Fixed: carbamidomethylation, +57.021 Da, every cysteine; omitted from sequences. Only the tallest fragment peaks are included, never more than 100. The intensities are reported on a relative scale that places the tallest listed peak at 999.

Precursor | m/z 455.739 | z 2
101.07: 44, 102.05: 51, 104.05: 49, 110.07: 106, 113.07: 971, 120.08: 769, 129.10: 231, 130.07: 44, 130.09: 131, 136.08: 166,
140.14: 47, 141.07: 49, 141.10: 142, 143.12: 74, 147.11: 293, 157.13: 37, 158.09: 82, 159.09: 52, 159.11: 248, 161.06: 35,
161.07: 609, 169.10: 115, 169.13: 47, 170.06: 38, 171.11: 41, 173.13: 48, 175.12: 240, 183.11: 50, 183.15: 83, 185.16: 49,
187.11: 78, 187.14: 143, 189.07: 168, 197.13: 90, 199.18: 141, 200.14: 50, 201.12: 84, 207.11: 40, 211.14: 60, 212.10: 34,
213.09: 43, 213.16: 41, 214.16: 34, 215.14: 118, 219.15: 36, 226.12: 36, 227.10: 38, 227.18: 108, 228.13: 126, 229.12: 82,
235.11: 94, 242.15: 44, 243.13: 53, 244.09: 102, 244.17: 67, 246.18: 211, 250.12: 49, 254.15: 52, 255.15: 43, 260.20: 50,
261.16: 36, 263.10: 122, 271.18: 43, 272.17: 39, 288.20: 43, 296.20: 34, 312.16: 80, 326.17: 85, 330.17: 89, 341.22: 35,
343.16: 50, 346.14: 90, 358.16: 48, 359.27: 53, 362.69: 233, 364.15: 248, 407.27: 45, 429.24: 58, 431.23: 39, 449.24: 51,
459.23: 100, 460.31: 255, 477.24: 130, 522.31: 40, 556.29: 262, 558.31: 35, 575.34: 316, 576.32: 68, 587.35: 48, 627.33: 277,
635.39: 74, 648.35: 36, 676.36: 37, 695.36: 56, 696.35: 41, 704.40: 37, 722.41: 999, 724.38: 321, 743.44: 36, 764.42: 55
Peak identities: 147.11 [y1], 246.18 [y2], 359.27 [y3], 460.31 [y4], 575.34 [y5], 722.41 [y6], 189.07 [b2], 129.10 [y1-H2O], 130.09 [y1-NH3], 558.31 [y5-NH3], 704.40 [y6-H2O], 161.07 [a2], 312.16 [internal DTL-H2O], 330.17 [internal DTL], 346.14 [internal FDT-H2O], 364.15 [internal FDT], 429.24 [internal DTLV], 477.24 [internal FDTL], 104.05 [immonium M], 120.08 [immonium F]
First choice: GMFDTLVK
Match confidence: very high, 99%
Theoretical neutral mass: 909.4630 Da
Share of listed intensity explained: 40%
Bonds covered: 6 of 7
Protein: Solute carrier family 25 member 32 (SLC25A32, Q9H2D1)
Location: 165-172
Taxon: Homo sapiens
Residues whose order the peaks leave open: G1-M2

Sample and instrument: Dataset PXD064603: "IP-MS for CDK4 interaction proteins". Sample organism: Homo sapiens. The sample: strain: HEK-293T; material: cells; genotype: Flag empty vector; treatment: anti-Flag immunoprecipitation; time: 48 h after transfection; extract: Flag M2-agarose pull-down, SDS-PAGE. Enzyme: trypsin. Note that the data were acquired on Orbitrap Fusion Lumos with HCD fragmentation.